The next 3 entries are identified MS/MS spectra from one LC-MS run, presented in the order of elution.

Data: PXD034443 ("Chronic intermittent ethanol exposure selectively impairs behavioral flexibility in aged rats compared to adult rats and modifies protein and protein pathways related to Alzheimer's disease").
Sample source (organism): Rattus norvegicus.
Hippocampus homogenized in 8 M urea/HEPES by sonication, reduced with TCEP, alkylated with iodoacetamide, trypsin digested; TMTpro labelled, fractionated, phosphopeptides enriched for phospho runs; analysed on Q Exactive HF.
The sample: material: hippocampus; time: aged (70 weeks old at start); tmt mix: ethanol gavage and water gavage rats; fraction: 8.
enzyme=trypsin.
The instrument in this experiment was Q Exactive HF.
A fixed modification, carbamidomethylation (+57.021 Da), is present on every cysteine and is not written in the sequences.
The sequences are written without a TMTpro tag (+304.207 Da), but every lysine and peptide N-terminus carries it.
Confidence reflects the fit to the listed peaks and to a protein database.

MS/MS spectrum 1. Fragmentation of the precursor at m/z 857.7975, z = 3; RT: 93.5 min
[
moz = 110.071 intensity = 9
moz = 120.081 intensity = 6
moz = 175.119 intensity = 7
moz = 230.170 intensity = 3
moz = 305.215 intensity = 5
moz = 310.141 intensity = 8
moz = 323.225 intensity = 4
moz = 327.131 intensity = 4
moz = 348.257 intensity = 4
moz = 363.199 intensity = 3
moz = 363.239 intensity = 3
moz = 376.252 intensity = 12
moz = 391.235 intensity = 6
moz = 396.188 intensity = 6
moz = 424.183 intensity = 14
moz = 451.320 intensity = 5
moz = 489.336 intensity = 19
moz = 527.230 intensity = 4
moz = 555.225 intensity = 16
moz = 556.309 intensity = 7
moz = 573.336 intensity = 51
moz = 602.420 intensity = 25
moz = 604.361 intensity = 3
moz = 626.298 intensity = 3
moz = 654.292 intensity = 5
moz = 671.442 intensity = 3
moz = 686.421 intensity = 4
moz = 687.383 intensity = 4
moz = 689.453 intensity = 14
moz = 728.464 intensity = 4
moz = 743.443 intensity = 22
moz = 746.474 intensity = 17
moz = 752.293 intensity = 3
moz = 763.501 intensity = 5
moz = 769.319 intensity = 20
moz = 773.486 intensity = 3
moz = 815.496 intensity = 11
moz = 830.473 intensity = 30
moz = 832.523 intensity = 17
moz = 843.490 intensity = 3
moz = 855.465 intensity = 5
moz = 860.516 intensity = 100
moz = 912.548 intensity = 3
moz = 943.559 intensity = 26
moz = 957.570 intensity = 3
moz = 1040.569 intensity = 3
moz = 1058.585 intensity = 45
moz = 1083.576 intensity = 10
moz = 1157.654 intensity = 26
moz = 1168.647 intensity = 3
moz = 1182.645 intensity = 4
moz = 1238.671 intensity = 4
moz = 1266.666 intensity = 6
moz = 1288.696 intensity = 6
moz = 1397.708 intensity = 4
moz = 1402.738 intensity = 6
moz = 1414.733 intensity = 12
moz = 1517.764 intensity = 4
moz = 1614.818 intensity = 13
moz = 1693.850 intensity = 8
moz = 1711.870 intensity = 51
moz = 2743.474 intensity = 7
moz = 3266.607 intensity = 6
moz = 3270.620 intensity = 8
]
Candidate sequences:
- ALLSGNPPDNMVDLSGIPLTSR (confident, 99%)
Formula: C105[13C]7H188N28[15N]2O36S
Intensity explained: 81%
Explained peaks:
[
moz = 110.071 intensity = 9 ion = ?
moz = 120.081 intensity = 6 ion = ?
moz = 175.119 intensity = 7 ion = y1
moz = 230.170 intensity = 3 ion = ?
moz = 305.215 intensity = 5 ion = intact tag
moz = 310.141 intensity = 8 ion = int PPD
moz = 323.225 intensity = 4 ion = ?
moz = 327.131 intensity = 4 ion = int PDN
moz = 348.257 intensity = 4 ion = a1
moz = 363.199 intensity = 3 ion = y3
moz = 363.239 intensity = 3 ion = ?
moz = 376.252 intensity = 12 ion = b1
moz = 391.235 intensity = 6 ion = ?
moz = 396.188 intensity = 6 ion = ?
moz = 424.183 intensity = 14 ion = int NPPD
moz = 451.320 intensity = 5 ion = ?
moz = 489.336 intensity = 19 ion = b2
moz = 527.230 intensity = 4 ion = ?
moz = 555.225 intensity = 16 ion = int PPDNM
moz = 556.309 intensity = 7 ion = y5-NH3
moz = 573.336 intensity = 51 ion = y5
moz = 602.420 intensity = 25 ion = b3
moz = 604.361 intensity = 3 ion = ?
moz = 626.298 intensity = 3 ion = ?
moz = 654.292 intensity = 5 ion = int PPDNMV
moz = 671.442 intensity = 3 ion = b4-H2O
moz = 686.421 intensity = 4 ion = y6
moz = 687.383 intensity = 4 ion = ?
moz = 689.453 intensity = 14 ion = b4
moz = 728.464 intensity = 4 ion = b5-H2O
moz = 743.443 intensity = 22 ion = y7
moz = 746.474 intensity = 17 ion = b5
moz = 752.293 intensity = 3 ion = ?
moz = 763.501 intensity = 5 ion = ?
moz = 769.319 intensity = 20 ion = ?
moz = 773.486 intensity = 3 ion = ?
moz = 815.496 intensity = 11 ion = ?
moz = 830.473 intensity = 30 ion = y8
moz = 832.523 intensity = 17 ion = a6
moz = 843.490 intensity = 3 ion = b6-NH3
moz = 855.465 intensity = 5 ion = ?
moz = 860.516 intensity = 100 ion = b6
moz = 912.548 intensity = 3 ion = ?
moz = 943.559 intensity = 26 ion = y9
moz = 957.570 intensity = 3 ion = b7
moz = 1040.569 intensity = 3 ion = y10-H2O
moz = 1058.585 intensity = 45 ion = y10
moz = 1083.576 intensity = 10 ion = ?
moz = 1157.654 intensity = 26 ion = y11
moz = 1168.647 intensity = 3 ion = ?
moz = 1182.645 intensity = 4 ion = ?
moz = 1238.671 intensity = 4 ion = ?
moz = 1266.666 intensity = 6 ion = b10-NH3
moz = 1288.696 intensity = 6 ion = y12
moz = 1397.708 intensity = 4 ion = b11-NH3
moz = 1402.738 intensity = 6 ion = y13
moz = 1414.733 intensity = 12 ion = b11
moz = 1517.764 intensity = 4 ion = y14
moz = 1614.818 intensity = 13 ion = y15
moz = 1693.850 intensity = 8 ion = y16-H2O
moz = 1711.870 intensity = 51 ion = y16
moz = 2743.474 intensity = 7 ion = ?
moz = 3266.607 intensity = 6 ion = ?
moz = 3270.620 intensity = 8 ion = ?
]

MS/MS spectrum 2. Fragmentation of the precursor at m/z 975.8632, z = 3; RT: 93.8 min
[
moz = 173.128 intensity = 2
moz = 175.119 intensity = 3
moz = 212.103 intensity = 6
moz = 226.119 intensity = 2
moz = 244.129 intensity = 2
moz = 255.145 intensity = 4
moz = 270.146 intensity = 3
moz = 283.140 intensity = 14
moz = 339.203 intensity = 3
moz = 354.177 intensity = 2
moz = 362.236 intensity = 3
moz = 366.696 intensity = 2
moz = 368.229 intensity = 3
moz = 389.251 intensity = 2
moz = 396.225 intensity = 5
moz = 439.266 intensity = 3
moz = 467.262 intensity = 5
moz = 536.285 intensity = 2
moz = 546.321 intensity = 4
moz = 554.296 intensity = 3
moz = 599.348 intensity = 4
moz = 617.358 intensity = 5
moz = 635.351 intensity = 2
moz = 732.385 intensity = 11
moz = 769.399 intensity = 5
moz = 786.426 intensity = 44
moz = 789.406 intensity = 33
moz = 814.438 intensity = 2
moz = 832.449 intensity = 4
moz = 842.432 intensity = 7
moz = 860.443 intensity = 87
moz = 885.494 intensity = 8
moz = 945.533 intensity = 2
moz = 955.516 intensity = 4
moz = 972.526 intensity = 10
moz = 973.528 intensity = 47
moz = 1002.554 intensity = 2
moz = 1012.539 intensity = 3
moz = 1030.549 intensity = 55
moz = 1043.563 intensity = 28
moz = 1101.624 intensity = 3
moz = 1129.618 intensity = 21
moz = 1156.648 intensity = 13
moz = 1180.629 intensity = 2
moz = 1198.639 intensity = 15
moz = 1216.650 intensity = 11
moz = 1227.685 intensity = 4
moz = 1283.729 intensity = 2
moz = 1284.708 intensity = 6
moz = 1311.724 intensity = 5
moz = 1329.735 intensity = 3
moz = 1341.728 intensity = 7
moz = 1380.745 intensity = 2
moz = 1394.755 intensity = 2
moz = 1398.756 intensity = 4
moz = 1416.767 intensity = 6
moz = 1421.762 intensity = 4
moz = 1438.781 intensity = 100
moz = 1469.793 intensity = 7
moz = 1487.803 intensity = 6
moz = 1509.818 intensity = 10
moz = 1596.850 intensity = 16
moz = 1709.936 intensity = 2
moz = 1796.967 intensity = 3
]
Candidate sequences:
- GPSADGALGVSISAPGGAIASVPNWTLR (confident, 99%)
Formula: C123[13C]7H210N34[15N]2O40
Intensity explained: 94%
Explained peaks:
[
moz = 173.128 intensity = 2 ion = ?
moz = 175.119 intensity = 3 ion = y1
moz = 212.103 intensity = 6 ion = int PN
moz = 226.119 intensity = 2 ion = int APG
moz = 244.129 intensity = 2 ion = int GVS
moz = 255.145 intensity = 4 ion = ?
moz = 270.146 intensity = 3 ion = ?
moz = 283.140 intensity = 14 ion = int APGG
moz = 339.203 intensity = 3 ion = ?
moz = 354.177 intensity = 2 ion = ?
moz = 362.236 intensity = 3 ion = b1
moz = 366.696 intensity = 2 ion = ?
moz = 368.229 intensity = 3 ion = ?
moz = 389.251 intensity = 2 ion = y3
moz = 396.225 intensity = 5 ion = int PGGAI
moz = 439.266 intensity = 3 ion = ?
moz = 467.262 intensity = 5 ion = int PGGAIA
moz = 536.285 intensity = 2 ion = ?
moz = 546.321 intensity = 4 ion = b3
moz = 554.296 intensity = 3 ion = ?
moz = 599.348 intensity = 4 ion = b4-H2O
moz = 617.358 intensity = 5 ion = b4
moz = 635.351 intensity = 2 ion = ?
moz = 732.385 intensity = 11 ion = b5
moz = 769.399 intensity = 5 ion = y6-NH3
moz = 786.426 intensity = 44 ion = y6
moz = 789.406 intensity = 33 ion = b6
moz = 814.438 intensity = 2 ion = ?
moz = 832.449 intensity = 4 ion = a7
moz = 842.432 intensity = 7 ion = b7-H2O
moz = 860.443 intensity = 87 ion = b7
moz = 885.494 intensity = 8 ion = y7
moz = 945.533 intensity = 2 ion = a8
moz = 955.516 intensity = 4 ion = b8-H2O
moz = 972.526 intensity = 10 ion = y8
moz = 973.528 intensity = 47 ion = b8
moz = 1002.554 intensity = 2 ion = a9
moz = 1012.539 intensity = 3 ion = b9-H2O
moz = 1030.549 intensity = 55 ion = b9
moz = 1043.563 intensity = 28 ion = y9
moz = 1101.624 intensity = 3 ion = a10
moz = 1129.618 intensity = 21 ion = b10
moz = 1156.648 intensity = 13 ion = y10
moz = 1180.629 intensity = 2 ion = ?
moz = 1198.639 intensity = 15 ion = b11-H2O
moz = 1216.650 intensity = 11 ion = b11
moz = 1227.685 intensity = 4 ion = y11
moz = 1283.729 intensity = 2 ion = ?
moz = 1284.708 intensity = 6 ion = y12
moz = 1311.724 intensity = 5 ion = b12-H2O
moz = 1329.735 intensity = 3 ion = b12
moz = 1341.728 intensity = 7 ion = y13
moz = 1380.745 intensity = 2 ion = ?
moz = 1394.755 intensity = 2 ion = ?
moz = 1398.756 intensity = 4 ion = b13-H2O
moz = 1416.767 intensity = 6 ion = b13
moz = 1421.762 intensity = 4 ion = y14-NH3
moz = 1438.781 intensity = 100 ion = y14
moz = 1469.793 intensity = 7 ion = b14-H2O
moz = 1487.803 intensity = 6 ion = b14
moz = 1509.818 intensity = 10 ion = y15
moz = 1596.850 intensity = 16 ion = y16
moz = 1709.936 intensity = 2 ion = y17
moz = 1796.967 intensity = 3 ion = y18
]

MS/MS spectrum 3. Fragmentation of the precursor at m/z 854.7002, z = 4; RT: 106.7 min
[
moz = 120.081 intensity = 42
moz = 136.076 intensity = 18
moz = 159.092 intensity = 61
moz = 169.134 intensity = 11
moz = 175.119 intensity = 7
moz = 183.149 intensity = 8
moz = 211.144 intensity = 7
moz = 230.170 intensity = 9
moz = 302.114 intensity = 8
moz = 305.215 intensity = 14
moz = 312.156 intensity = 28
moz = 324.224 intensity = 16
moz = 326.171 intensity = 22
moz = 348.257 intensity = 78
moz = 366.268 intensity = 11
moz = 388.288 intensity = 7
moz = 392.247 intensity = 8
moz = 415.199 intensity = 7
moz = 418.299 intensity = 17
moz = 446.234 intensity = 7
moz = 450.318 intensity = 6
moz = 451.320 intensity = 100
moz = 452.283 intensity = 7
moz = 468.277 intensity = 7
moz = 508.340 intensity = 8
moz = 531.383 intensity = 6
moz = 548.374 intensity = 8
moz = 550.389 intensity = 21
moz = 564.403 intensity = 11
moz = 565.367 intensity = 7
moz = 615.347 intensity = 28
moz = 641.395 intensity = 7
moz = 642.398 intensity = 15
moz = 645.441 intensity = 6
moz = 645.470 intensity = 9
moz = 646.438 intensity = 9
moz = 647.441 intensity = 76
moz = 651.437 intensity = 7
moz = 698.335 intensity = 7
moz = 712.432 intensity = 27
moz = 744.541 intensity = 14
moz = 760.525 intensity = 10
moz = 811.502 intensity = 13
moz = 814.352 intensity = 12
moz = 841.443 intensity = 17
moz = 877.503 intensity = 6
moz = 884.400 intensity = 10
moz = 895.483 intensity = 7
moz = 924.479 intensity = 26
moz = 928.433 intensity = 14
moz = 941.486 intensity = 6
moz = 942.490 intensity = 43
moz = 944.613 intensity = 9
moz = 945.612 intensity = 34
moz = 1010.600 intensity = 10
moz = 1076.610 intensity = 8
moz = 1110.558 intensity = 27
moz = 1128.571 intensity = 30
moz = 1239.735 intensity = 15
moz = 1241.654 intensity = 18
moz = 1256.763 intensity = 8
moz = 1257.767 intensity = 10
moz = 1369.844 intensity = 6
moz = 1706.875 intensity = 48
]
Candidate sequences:
- YFPETWIWDMVPLDLSGDGELPVK (fairly confident, 90%)
Formula: C149[13C]14H241N29[15N]4O44S
Intensity explained: 52%
Explained peaks:
[
moz = 120.081 intensity = 42 ion = imm(F)
moz = 136.076 intensity = 18 ion = imm(Y)
moz = 159.092 intensity = 61 ion = imm(W)
moz = 169.134 intensity = 11 ion = ?
moz = 175.119 intensity = 7 ion = ?
moz = 183.149 intensity = 8 ion = int PL-CO
moz = 211.144 intensity = 7 ion = int PL
moz = 230.170 intensity = 9 ion = ?
moz = 302.114 intensity = 8 ion = int WD
moz = 305.215 intensity = 14 ion = intact tag
moz = 312.156 intensity = 28 ion = ?
moz = 324.224 intensity = 16 ion = y3²⁺
moz = 326.171 intensity = 22 ion = int PLD
moz = 348.257 intensity = 78 ion = ?
moz = 366.268 intensity = 11 ion = ?
moz = 388.288 intensity = 7 ion = ?
moz = 392.247 intensity = 8 ion = ?
moz = 415.199 intensity = 7 ion = int IWD
moz = 418.299 intensity = 17 ion = ?
moz = 446.234 intensity = 7 ion = ?
moz = 450.318 intensity = 6 ion = ?
moz = 451.320 intensity = 100 ion = y1
moz = 452.283 intensity = 7 ion = ?
moz = 468.277 intensity = 7 ion = b1
moz = 508.340 intensity = 8 ion = ?
moz = 531.383 intensity = 6 ion = ?
moz = 548.374 intensity = 8 ion = ?
moz = 550.389 intensity = 21 ion = y2
moz = 564.403 intensity = 11 ion = ?
moz = 565.367 intensity = 7 ion = ?
moz = 615.347 intensity = 28 ion = b2
moz = 641.395 intensity = 7 ion = ?
moz = 642.398 intensity = 15 ion = ?
moz = 645.441 intensity = 6 ion = ?
moz = 645.470 intensity = 9 ion = ?
moz = 646.438 intensity = 9 ion = ?
moz = 647.441 intensity = 76 ion = y3
moz = 651.437 intensity = 7 ion = ?
moz = 698.335 intensity = 7 ion = ?
moz = 712.432 intensity = 27 ion = ?
moz = 744.541 intensity = 14 ion = ?
moz = 760.525 intensity = 10 ion = y4
moz = 811.502 intensity = 13 ion = ?
moz = 814.352 intensity = 12 ion = ?
moz = 841.443 intensity = 17 ion = b4
moz = 877.503 intensity = 6 ion = ?
moz = 884.400 intensity = 10 ion = ?
moz = 895.483 intensity = 7 ion = ?
moz = 924.479 intensity = 26 ion = b5-H2O
moz = 928.433 intensity = 14 ion = ?
moz = 941.486 intensity = 6 ion = ?
moz = 942.490 intensity = 43 ion = b5
moz = 944.613 intensity = 9 ion = ?
moz = 945.612 intensity = 34 ion = ?
moz = 1010.600 intensity = 10 ion = ?
moz = 1076.610 intensity = 8 ion = ?
moz = 1110.558 intensity = 27 ion = b6-H2O
moz = 1128.571 intensity = 30 ion = b6
moz = 1239.735 intensity = 15 ion = ?
moz = 1241.654 intensity = 18 ion = b7
moz = 1256.763 intensity = 8 ion = ?
moz = 1257.767 intensity = 10 ion = ?
moz = 1369.844 intensity = 6 ion = ?
moz = 1706.875 intensity = 48 ion = ?
]